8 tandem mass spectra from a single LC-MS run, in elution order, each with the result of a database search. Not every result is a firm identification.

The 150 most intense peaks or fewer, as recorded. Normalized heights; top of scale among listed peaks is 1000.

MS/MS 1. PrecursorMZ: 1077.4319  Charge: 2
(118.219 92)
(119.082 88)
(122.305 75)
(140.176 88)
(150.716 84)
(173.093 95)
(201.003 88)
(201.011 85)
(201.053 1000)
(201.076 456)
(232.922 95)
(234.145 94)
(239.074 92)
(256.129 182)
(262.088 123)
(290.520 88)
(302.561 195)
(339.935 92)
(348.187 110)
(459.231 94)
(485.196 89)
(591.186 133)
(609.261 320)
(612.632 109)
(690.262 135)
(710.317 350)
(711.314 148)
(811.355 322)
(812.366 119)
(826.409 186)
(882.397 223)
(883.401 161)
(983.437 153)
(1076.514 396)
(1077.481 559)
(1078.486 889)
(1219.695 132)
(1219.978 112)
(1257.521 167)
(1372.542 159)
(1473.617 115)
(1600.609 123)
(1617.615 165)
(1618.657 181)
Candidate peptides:
1. ATTC[Carbamidomethyl]TGSTDC[Carbamidomethyl]NTATTC[Carbamidomethyl]TNSK via the M+2 peak	very strong
Formula: C79H134N26O38S3
Calculated monoisotopic mass: 2150.8514 Da
Explained intensity: 34%
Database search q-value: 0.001
Neutral mass: 2152.849 Da (M+2 peak)
Peaks accounted for: b2 (173.093), y2 (234.145), b3-H2O (256.129), y3 (348.187), y5 (609.261), y6 (710.317), y6+i (711.314), y7 (811.355), y7+i (812.366), y8 (882.397), y8+i (883.401), y9 (983.437), y11 (1257.521), y12 (1372.542), y13 (1473.617), y15-NH3 (1600.609), y15 (1617.615)

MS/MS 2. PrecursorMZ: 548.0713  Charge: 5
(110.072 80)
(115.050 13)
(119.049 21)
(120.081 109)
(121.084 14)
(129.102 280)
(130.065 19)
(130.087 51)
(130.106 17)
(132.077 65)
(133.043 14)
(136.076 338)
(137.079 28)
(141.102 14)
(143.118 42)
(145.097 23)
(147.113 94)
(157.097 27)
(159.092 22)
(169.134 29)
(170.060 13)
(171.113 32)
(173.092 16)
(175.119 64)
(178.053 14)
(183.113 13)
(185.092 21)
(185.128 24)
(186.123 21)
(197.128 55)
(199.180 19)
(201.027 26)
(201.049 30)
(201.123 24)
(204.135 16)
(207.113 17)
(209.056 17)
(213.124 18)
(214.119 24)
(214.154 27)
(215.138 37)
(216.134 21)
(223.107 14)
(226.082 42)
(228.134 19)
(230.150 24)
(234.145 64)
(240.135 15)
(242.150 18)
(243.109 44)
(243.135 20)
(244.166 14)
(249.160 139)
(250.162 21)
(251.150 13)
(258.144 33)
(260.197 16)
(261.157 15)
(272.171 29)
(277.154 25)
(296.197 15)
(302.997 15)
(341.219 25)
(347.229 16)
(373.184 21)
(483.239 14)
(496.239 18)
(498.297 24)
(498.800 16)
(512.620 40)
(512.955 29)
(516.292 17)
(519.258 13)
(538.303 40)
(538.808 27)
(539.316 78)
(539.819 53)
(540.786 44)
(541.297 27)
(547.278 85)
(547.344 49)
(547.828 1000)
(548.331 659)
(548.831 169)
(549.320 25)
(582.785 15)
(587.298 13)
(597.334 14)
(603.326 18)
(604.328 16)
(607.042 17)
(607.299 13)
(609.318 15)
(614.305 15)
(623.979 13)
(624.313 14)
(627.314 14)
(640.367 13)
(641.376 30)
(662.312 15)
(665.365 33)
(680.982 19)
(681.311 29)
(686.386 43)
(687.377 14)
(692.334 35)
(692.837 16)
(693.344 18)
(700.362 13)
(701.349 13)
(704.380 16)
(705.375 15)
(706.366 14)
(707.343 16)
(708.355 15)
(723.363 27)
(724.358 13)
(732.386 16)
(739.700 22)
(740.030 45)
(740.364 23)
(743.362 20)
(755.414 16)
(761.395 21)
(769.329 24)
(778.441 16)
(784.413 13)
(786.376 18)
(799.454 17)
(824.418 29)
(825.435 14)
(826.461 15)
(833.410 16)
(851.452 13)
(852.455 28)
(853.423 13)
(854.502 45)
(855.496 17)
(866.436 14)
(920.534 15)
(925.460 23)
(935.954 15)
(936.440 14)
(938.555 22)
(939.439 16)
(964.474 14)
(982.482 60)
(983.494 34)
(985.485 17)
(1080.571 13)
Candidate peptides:
1. YINQPSYYKDHVEISHNYHLSK via the M+1 peak	strong
Formula: C125H179N33O37
Calculated monoisotopic mass: 2734.3140 Da
Explained intensity: 24%
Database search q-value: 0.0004
Neutral mass: 2735.320 Da (M+1 peak)
Peaks accounted for: immonium H (110.072), y1-H2O (129.102), y1-NH3 (130.087), y1-H2O+i (130.106), immonium Y (136.076), immonium Y+i (137.079), y1 (147.113), y2-H2O (216.134), y2 (234.145), a2 (249.160), a2+i (250.162), b2 (277.154), y3 (347.229), b3-H2O (373.184), b4 (519.258), y9-H2O^2 (540.786), y10^2 (614.305), y15^3 (623.979), y15^3+i (624.313), y17^3 (707.343), y12-H2O^2 (723.363), y18^3 (739.700), y18^3+i (740.030), y18^3+2i (740.364), y6 (761.395), y8 (985.485), y9-H2O (1080.571)

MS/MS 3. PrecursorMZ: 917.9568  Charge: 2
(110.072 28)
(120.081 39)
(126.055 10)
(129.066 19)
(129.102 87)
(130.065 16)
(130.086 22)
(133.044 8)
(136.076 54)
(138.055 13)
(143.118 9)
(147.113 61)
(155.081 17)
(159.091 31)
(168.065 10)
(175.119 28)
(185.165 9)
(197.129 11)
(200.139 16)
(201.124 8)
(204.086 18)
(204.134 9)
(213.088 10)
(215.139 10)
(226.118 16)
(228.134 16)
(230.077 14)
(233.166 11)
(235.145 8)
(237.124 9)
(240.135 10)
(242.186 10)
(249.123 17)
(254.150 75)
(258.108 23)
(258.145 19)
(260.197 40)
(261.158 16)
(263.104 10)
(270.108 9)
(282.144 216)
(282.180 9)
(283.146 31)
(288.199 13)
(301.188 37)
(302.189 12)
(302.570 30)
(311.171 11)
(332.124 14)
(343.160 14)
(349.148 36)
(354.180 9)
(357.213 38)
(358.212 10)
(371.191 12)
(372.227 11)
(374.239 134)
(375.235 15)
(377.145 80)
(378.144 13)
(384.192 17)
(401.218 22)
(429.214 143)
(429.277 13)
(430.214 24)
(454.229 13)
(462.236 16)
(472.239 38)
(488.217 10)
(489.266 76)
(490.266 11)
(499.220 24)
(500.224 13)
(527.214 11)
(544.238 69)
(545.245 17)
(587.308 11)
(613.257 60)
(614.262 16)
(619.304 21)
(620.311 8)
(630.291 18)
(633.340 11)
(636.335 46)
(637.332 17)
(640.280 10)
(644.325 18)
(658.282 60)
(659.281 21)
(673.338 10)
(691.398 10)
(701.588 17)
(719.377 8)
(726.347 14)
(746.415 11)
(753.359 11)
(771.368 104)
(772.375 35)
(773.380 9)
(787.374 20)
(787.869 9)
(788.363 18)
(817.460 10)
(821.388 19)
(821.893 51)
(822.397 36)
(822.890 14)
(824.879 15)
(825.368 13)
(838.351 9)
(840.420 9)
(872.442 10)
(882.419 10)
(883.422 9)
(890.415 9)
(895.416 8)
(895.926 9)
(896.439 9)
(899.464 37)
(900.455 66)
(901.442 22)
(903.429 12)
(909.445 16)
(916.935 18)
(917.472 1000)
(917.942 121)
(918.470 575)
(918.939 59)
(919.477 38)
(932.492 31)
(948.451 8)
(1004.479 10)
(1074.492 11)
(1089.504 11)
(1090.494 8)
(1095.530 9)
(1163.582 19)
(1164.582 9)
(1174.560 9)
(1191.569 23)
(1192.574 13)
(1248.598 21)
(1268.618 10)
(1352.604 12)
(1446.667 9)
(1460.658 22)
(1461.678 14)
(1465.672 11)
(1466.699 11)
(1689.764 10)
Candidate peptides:
1. RDITFLADC[Carbamidomethyl]VGPDVEK	very strong
Formula: C79H127N21O27S
Calculated monoisotopic mass: 1833.8931 Da
Explained intensity: 13%
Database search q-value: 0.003
Neutral mass: 1833.899 Da
Termini: one end was not made by the enzyme
Peaks accounted for: immonium F (120.081), y1-H2O (129.102), y1-NH3 (130.086), immonium C(cam) (133.044), y1 (147.113), y2-H2O (258.145), y3-H2O (357.213), y4-H2O (472.239), y5 (587.308), b5 (633.340), y6 (644.325), b12^2 (673.338), b6 (746.415), b14-H2O^2 (771.368), b7 (817.460), y8 (903.429), prec-NH3^2 (909.445), b8 (932.492), b9-H2O (1074.492), y10 (1089.504), b10-NH3 (1174.560), b10 (1191.569), b10+i (1192.574), b11 (1248.598), b13 (1460.658)

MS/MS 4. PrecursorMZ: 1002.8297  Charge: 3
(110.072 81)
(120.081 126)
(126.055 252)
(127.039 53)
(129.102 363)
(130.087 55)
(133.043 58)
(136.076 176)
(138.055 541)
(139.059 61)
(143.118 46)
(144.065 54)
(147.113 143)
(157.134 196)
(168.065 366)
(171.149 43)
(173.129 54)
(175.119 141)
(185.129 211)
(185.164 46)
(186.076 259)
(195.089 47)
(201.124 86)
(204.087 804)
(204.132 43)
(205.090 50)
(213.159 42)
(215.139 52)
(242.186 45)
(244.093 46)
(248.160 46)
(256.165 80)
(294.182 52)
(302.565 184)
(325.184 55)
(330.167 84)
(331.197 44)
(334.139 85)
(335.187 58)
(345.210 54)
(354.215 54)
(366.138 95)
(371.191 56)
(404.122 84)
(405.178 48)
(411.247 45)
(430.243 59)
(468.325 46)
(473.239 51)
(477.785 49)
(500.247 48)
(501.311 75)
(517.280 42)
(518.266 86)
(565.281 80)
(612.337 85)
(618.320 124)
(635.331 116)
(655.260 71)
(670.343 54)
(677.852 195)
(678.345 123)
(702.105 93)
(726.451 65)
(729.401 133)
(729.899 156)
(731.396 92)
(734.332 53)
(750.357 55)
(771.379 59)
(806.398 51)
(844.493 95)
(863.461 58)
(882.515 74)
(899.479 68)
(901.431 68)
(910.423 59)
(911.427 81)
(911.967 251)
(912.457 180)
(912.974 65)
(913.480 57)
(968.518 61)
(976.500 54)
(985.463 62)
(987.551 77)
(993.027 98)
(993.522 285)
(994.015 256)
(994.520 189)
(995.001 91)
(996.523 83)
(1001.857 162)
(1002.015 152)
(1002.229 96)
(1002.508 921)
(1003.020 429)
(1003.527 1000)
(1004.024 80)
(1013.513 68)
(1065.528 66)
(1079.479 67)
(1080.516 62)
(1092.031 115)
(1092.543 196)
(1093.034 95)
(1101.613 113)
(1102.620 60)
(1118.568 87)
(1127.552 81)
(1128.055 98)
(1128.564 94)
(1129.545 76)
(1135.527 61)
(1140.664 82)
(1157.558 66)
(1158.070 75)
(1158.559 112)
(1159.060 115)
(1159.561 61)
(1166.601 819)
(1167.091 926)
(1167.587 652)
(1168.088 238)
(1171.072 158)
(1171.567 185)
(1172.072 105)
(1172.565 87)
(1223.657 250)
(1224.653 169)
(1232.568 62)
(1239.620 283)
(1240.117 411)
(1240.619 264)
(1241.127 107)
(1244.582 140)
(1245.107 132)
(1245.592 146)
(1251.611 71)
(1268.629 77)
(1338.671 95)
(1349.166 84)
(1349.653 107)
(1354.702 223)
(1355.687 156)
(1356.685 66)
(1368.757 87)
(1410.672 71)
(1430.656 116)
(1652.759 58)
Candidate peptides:
1. ALADFFSASC[Carbamidomethyl]LPGAKDPKHEIDATQSTK via the M+1 peak	very strong
Formula: C131H205N35O44S
Calculated monoisotopic mass: 3004.4600 Da
Explained intensity: 22%
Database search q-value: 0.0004
Neutral mass: 3005.467 Da (M+1 peak)
Peaks accounted for: immonium H (110.072), immonium F (120.081), y1-H2O (129.102), y1-NH3 (130.087), immonium C(cam) (133.043), y1 (147.113), a2 (157.134), b2 (185.129), y2 (248.160), b3 (256.165), int ADF (334.139), y3 (335.187), int PGAK (354.215), b4 (371.191), b5-H2O (500.247), b5 (518.266), y10^2 (565.281), y6-NH3 (618.320), y6 (635.331), y12^2 (677.852), y7 (750.357), y8 (863.461), b9 (910.423), b9+i (911.427), y17^2 (911.967), y18^2 (968.518), y20^2 (1092.031), y21-H2O^2 (1118.568), y21^2 (1127.552), y21^2+i (1128.055), y21^2+2i (1128.564), y10 (1129.545), y22^2 (1171.072), y22^2+i (1171.567), y22^2+2i (1172.072), y22^2+3i (1172.565), y11-H2O (1239.620), y11-H2O+i (1240.619), y12 (1354.702)

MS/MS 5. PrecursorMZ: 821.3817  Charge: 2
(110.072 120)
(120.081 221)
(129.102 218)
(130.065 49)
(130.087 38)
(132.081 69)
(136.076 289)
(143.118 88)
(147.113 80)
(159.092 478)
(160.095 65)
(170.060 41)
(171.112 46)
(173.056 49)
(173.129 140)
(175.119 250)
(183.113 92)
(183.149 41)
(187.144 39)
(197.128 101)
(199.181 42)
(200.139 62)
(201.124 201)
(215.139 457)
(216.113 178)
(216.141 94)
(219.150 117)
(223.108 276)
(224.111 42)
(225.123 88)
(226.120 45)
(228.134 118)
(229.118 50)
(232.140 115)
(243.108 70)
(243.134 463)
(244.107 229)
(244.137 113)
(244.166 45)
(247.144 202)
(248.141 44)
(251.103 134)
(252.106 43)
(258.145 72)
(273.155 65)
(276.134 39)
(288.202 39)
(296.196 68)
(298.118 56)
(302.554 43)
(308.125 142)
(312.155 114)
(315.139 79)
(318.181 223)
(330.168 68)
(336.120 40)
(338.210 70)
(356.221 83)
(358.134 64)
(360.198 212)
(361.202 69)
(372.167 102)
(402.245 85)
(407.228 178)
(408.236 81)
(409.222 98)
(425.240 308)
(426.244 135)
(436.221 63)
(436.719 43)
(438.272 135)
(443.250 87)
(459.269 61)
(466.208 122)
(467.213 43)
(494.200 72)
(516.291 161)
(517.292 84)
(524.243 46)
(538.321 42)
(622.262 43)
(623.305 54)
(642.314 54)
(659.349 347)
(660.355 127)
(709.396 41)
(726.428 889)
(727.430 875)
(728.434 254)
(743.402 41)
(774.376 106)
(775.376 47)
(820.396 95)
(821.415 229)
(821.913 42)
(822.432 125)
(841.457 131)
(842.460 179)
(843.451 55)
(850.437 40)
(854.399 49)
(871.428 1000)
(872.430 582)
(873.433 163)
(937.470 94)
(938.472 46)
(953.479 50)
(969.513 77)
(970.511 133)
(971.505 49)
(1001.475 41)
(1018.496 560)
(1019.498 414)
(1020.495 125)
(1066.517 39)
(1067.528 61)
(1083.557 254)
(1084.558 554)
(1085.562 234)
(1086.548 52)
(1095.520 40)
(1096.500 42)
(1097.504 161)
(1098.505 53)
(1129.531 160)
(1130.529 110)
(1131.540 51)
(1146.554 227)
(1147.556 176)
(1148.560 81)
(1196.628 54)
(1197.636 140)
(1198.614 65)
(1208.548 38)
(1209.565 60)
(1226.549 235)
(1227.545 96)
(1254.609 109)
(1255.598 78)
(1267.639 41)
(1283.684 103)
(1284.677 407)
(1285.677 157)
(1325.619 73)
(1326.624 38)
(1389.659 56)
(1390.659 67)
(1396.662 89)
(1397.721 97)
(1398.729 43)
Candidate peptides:
1. SYGWQFPDQENIR via the M+2 peak	very strong
Formula: C74H102N20O23
Calculated monoisotopic mass: 1638.7427 Da
Explained intensity: 34%
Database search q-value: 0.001
Neutral mass: 1640.749 Da (M+2 peak)
Peaks accounted for: immonium F (120.081), immonium Y (136.076), immonium W (159.092), immonium W+i (160.095), y1 (175.119), a2 (223.108), a2+i (224.111), b2 (251.103), b2+i (252.106), y2 (288.202), b3 (308.125), int GWQ (372.167), y3 (402.245), y7^2 (436.221), y7^2+i (436.719), a4 (466.208), a4+i (467.213), b4 (494.200), b5 (622.262), y5 (659.349), y5+i (660.355), y6 (774.376), y6+i (775.376), y7-NH3 (854.399), y7 (871.428), y7+i (872.430), y7+2i (873.433), y8-NH3 (1001.475), y8 (1018.496), y8+i (1019.498), y8+2i (1020.495), y9-NH3 (1129.531), y9-NH3+i (1130.529), y9-NH3+2i (1131.540), y9 (1146.554), y9+i (1147.556), y9+2i (1148.560), y11 (1389.659), y11+i (1390.659)

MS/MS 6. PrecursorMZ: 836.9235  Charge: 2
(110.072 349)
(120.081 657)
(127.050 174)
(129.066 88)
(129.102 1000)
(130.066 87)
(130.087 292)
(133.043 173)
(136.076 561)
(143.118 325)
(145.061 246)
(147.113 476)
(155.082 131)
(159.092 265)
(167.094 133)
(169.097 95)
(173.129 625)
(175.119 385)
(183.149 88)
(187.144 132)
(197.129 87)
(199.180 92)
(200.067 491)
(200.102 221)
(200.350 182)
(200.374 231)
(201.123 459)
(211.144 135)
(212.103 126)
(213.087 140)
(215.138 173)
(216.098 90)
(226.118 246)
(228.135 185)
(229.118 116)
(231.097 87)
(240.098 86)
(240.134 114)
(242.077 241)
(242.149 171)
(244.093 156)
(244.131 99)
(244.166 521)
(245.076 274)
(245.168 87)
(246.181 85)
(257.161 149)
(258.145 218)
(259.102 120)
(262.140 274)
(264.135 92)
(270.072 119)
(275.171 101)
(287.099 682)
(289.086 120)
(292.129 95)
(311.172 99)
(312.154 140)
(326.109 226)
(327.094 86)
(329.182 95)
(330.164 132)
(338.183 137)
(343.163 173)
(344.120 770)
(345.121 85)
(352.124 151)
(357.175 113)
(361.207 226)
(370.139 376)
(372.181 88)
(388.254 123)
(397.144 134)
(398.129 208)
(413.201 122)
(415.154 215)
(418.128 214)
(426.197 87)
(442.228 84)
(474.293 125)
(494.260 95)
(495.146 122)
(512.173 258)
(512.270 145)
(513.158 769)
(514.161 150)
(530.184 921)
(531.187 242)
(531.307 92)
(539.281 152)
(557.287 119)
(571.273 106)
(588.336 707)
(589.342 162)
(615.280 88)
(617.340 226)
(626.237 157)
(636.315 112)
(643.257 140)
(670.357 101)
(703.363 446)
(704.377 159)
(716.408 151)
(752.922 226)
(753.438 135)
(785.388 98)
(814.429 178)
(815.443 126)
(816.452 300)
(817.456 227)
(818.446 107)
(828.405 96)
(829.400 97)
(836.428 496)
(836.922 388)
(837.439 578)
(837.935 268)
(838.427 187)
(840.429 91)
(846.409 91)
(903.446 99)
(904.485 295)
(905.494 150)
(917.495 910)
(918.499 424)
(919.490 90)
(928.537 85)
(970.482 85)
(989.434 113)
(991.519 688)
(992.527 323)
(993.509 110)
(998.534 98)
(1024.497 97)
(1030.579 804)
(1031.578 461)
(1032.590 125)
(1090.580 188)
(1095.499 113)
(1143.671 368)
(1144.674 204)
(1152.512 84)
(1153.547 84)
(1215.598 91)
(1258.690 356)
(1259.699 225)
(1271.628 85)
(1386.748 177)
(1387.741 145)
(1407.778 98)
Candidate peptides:
1. D[Carbamidomethyl]NGADIITLDGGLVDK	weak
2. [Carbamidomethyl]-DNGADIITLDGGLVDK	very weak
Positional isomers that this scan does not fully resolve.
Neutral mass: 1671.832 Da
Peaks accounted for (top candidate): int GA (129.066), y1-H2O (129.102), y1-NH3 (130.087), a1 (145.061), y1 (147.113), int IT-CO (187.144), int IT-H2O (197.129), int DI-CO (201.123), int IT (215.138), int GGL (228.135), int DI (229.118), int GAD (244.093), y2-H2O (244.131), a2 (259.102), y2 (262.140), b2-NH3 (270.072), b2 (287.099), int TLD-H2O (312.154), b3-H2O (326.109), b3-NH3 (327.094), int TLD (330.164), int LDGG (343.163), b3 (344.120), b3+i (345.121), int GADI (357.175), y3 (361.207), b4-H2O (397.144), b4-NH3 (398.129), b4 (415.154), y4 (474.293), b5-H2O (512.173), b5-NH3 (513.158), b5-NH3+i (514.161), b5 (530.184), b5+i (531.187), y6 (588.336), y6+i (589.342), b6-NH3 (626.237), y7 (703.363), y8 (816.452), y8+i (817.456), prec-NH3^2 (828.405), prec^2 (836.922), y9 (917.495), y9+i (918.499), b9 (970.482), y10 (1030.579), y10+i (1031.578), y10+2i (1032.590), y11 (1143.671), y11+i (1144.674), y12 (1258.690), y12+i (1259.699), y14 (1386.748), y14+i (1387.741)

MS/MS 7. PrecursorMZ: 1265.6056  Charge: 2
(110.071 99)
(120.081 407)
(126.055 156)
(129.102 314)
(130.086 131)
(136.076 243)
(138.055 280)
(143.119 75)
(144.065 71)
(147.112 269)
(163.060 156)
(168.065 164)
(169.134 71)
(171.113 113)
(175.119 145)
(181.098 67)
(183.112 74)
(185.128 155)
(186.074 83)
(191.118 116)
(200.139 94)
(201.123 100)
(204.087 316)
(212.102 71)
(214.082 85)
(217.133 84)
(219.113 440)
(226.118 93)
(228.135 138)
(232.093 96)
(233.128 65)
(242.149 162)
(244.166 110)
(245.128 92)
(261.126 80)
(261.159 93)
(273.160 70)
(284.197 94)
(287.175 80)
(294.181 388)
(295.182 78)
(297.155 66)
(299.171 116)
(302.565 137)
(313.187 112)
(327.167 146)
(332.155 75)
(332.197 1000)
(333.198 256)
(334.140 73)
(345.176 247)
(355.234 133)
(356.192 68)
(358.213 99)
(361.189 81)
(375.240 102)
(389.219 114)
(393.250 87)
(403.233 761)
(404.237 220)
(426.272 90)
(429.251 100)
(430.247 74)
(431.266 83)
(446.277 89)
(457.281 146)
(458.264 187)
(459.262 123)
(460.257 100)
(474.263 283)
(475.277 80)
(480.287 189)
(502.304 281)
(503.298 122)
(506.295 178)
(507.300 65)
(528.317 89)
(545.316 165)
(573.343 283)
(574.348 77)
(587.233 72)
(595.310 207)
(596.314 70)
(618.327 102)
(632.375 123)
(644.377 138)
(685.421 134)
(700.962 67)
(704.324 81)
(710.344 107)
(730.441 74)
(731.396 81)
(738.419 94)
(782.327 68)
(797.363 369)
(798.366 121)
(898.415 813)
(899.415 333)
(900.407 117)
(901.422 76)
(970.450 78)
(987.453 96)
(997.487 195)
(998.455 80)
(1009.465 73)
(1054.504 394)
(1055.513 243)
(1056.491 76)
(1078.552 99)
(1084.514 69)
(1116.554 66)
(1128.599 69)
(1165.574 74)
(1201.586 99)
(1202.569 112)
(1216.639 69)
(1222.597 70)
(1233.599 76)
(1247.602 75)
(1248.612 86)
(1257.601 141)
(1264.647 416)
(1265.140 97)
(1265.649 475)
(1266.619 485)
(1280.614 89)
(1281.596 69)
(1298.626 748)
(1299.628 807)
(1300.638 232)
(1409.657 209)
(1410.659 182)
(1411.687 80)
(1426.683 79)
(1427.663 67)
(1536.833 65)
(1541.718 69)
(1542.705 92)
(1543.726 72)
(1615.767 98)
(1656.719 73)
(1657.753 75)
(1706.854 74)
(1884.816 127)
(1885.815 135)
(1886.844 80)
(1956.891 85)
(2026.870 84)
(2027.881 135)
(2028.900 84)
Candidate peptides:
1. AFLAVAANNDDQPFGVTSDDSVFK via the M+2 peak	very strong
Formula: C112H166N28O39
Calculated monoisotopic mass: 2527.1867 Da
Explained intensity: 57%
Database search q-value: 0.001
Neutral mass: 2529.197 Da (M+2 peak)
Peaks accounted for: immonium F (120.081), y1-H2O (129.102), y1-NH3 (130.086), int AV-CO (143.119), y1 (147.112), int AV (171.113), int VT-H2O (183.112), int LA (185.128), a2 (191.118), int VT (201.123), int PF-CO (217.133), b2 (219.113), int QP (226.118), int AVA (242.149), int PF (245.128), int FL (261.159), int LAV (284.197), y2 (294.181), y2+i (295.182), int AVAA (313.187), b3 (332.197), b3+i (333.198), int GVTS (345.176), int LAVA (355.234), int VAAN (356.192), y3-H2O (375.240), y3 (393.250), b4 (403.233), b4+i (404.237), int FLAV (431.266), y4 (480.287), b5 (502.304), b6 (573.343), b6+i (574.348), y5 (595.310), y5+i (596.314), b7 (644.377), y6 (710.344), y7 (797.363), y7+i (798.366), y8 (898.415), y8+i (899.415), b10-NH3 (970.450), y9 (997.487), y10 (1054.504), y10+i (1055.513), b11-H2O (1084.514), y11 (1201.586), y12-H2O (1280.614), y12-NH3 (1281.596), y12 (1298.626), y12+i (1299.628), y12+2i (1300.638), y13-NH3 (1409.657), y13-NH3+i (1410.659), y13 (1426.683), y14 (1541.718), y15 (1656.719), y17 (1884.816), y17+i (1885.815), y19 (2026.870), y19+i (2027.881), y19+2i (2028.900)

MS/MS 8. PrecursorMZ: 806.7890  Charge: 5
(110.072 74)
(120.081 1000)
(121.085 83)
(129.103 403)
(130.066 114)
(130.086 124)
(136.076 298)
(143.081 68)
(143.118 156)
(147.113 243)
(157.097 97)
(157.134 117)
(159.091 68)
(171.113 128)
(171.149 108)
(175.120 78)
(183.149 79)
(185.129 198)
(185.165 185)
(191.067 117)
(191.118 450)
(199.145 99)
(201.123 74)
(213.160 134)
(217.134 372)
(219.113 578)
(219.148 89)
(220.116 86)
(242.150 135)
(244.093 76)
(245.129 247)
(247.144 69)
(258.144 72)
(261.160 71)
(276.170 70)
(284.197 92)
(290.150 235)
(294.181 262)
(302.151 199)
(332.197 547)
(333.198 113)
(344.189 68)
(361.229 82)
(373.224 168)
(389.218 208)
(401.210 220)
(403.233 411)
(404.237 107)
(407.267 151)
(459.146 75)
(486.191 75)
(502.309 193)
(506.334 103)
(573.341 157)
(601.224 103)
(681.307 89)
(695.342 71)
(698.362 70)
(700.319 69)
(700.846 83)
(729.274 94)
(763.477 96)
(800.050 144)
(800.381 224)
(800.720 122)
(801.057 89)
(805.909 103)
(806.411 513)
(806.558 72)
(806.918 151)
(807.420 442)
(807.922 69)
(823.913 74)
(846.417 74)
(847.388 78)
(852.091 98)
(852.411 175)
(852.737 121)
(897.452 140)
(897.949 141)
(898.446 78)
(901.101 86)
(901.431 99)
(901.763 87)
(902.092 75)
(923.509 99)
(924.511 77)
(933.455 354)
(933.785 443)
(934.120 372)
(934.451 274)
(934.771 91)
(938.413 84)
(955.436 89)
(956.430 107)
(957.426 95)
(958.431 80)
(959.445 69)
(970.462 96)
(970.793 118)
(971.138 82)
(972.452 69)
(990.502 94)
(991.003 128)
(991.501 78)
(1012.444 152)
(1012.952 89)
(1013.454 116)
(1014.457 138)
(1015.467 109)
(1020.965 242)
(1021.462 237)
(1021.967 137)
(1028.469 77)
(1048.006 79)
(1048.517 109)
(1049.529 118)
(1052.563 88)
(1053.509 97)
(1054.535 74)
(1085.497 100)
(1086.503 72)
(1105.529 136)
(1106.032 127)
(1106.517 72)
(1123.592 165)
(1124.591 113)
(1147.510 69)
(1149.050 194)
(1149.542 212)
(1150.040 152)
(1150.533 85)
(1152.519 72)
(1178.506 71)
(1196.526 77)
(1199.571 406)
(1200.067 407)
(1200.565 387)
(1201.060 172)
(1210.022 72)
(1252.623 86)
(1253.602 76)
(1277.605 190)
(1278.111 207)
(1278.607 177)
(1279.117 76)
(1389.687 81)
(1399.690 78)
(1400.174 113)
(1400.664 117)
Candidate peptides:
1. AFLAVAANNDDQPFGVTSDDSVFKEHEAEC[Carbamidomethyl]GSIVLFK via the M+2 peak	strong
Formula: C178H267N45O60S
Calculated monoisotopic mass: 4026.8946 Da
Explained intensity: 67%
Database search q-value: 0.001
Neutral mass: 4028.909 Da (M+2 peak)
Peaks accounted for: immonium H (110.072), immonium F (120.081), immonium F+i (121.085), y1-H2O (129.103), y1-NH3 (130.086), int AA (143.081), int AV-CO (143.118), y1 (147.113), int GV (157.097), int LA-CO (157.134), int AV (171.113), int LA (185.129), int IV-CO (185.165), a2 (191.118), int VT (201.123), int IV (213.160), int PF-CO (217.134), b2 (219.113), int VF-CO (219.148), b2+i (220.116), int AVA (242.150), int DQ (244.093), int PF (245.129), int VF (247.144), int KE (258.144), int FL (261.160), y2-H2O (276.170), int LAV (284.197), y2 (294.181), int PFG (302.151), b3 (332.197), b3+i (333.198), b4 (403.233), b4+i (404.237), y3 (407.267), int NNDD (459.146), b5 (502.309), y4 (506.334), b6 (573.341), y12^2 (695.342), y7 (763.477), y21^3 (800.050), y21^3+i (800.381), y21^3+2i (800.720), y21^3+3i (801.057), y14^2 (823.913), y23^3 (852.091), y15^2 (897.452), y15^2+i (897.949), y15^2+2i (898.446), y24^3 (901.101), y24^3+i (901.431), y24^3+2i (901.763), y24^3+3i (902.092), y8 (923.509), y8+i (924.511), y25^3 (933.455), y25^3+i (933.785), y25^3+2i (934.120), y25^3+3i (934.451), b10-NH3 (970.462), y17^2 (990.502), y17^2+i (991.003), y17^2+2i (991.501), y18^2 (1048.006), y9 (1052.563), b11-NH3 (1085.497), b11-NH3+i (1086.503), y19^2 (1105.529), y19^2+i (1106.032), y10 (1123.592), y10+i (1124.591), y20^2 (1149.050), y20^2+i (1149.542), y20^2+2i (1150.040), y20^2+3i (1150.533), y31^3 (1152.519), y21^2 (1199.571), y21^2+i (1200.067), y21^2+2i (1200.565), y21^2+3i (1201.060), y11 (1252.623), y23^2 (1277.605), y23^2+i (1278.111), y23^2+2i (1278.607), y23^2+3i (1279.117), y12 (1389.687), y25^2 (1399.690)

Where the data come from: The material is from Tenebrio molitor. Digested with trypsin. Fragment spectra were generated by HCD and measured on Q Exactive HF.